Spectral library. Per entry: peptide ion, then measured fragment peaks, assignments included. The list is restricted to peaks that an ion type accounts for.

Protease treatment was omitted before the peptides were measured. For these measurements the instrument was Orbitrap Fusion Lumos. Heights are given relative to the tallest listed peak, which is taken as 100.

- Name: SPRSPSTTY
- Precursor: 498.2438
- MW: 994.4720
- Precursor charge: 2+
ProductMz, I(rel), assignment
136.08, 34, imm(Y)
182.08, 74, y1
185.09, 8, b2
203.10, 6, internal TT
265.12, 9, y2-H2O
283.13, 47, y2
341.19, 7, b3
428.22, 11, b4
525.28, 11, b5
584.31, 8, a6
594.30, 23, b6-H2O
612.31, 54, b6
685.36, 34, a7
695.35, 87, b7-H2O
713.36, 100, b7
786.41, 41, a8
796.39, 84, b8-H2O
814.40, 92, b8
Certainty: 99%

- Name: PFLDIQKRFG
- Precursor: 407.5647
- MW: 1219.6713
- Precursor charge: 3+
ProductMz, I(rel), assignment
120.08, 56, imm(F)
217.13, 21, a2
233.16, 40, internal FL-CO
245.13, 15, b2
261.16, 11, internal FL
376.19, 14, internal FLD
379.21, 15, y3
473.24, 28, b4
507.30, 40, y4
618.33, 15, y5-NH3
635.36, 43, y5
748.45, 44, y6
846.44, 12, y7-NH3
863.47, 100, y7
976.56, 46, y8
1123.62, 22, y9
Certainty: 99%

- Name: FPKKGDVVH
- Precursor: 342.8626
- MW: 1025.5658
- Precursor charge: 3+
ProductMz, I(rel), assignment
110.07, 13, imm(H)
120.08, 100, imm(F)
156.08, 41, y1
226.15, 7, internal PK
237.13, 2, y2-H2O
255.14, 10, y2
257.20, 2, internal KK
272.12, 4, internal GDV
301.15, 3, internal KGD
327.68, 1, y6(2+)
354.21, 4, y3
371.19, 2, internal GDVV
400.22, 6, internal KGDV
429.24, 2, internal KKGD
469.24, 1, y4
526.26, 11, y5
526.30, 3, internal PKKGD
625.36, 5, internal PKKGDV
636.35, 1, y6-H2O
654.35, 24, y6
765.42, 4, y7-NH3
782.45, 20, y7
879.50, 22, y8
Certainty: 99%